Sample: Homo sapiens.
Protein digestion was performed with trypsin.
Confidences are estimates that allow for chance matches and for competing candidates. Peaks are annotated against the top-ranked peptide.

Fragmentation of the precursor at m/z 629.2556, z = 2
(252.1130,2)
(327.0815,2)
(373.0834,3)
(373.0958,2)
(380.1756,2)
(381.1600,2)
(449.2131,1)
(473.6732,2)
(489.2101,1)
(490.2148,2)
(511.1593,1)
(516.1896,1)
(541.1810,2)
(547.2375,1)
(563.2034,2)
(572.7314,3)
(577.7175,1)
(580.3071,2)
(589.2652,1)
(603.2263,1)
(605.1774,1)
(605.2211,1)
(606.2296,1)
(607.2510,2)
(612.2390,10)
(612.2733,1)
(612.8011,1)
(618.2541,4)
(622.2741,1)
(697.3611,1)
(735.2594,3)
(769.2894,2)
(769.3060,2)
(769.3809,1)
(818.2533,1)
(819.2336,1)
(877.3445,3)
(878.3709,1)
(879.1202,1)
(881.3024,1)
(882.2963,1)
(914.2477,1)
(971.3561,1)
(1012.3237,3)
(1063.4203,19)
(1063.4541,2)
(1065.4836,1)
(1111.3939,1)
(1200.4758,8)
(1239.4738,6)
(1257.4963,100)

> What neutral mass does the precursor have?
1256.497 Da, where the mass equals 2 times (m/z − 1.00728).

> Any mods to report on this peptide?
Yes, it carries carbamidomethylation on C5 and phosphorylation on Y8.

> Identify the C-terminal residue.
K (lysine).

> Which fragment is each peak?
  489.2101 y3 +Y[+79.9663]VK
  618.2541 y4 +E
  877.3445 y6 +C[+57.0215]V
  1063.4203 y8 +GE
  1200.4758 y9 +H
  252.1130 b3 +GHG
  541.1810 b5 +EC[+57.0215]
  769.2894 b7 +VE
  1012.3237 b8 +Y[+79.9663]
  1111.3939 b9 +V
  1257.4963 parent

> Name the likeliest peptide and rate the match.
GHGEC[+57.0215]VEY[+79.9663]VK
Certainty: 0.99
Not ruled out: none close

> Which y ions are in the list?
y3, y4, y6, y8 and y9.

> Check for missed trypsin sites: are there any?
No missed sites.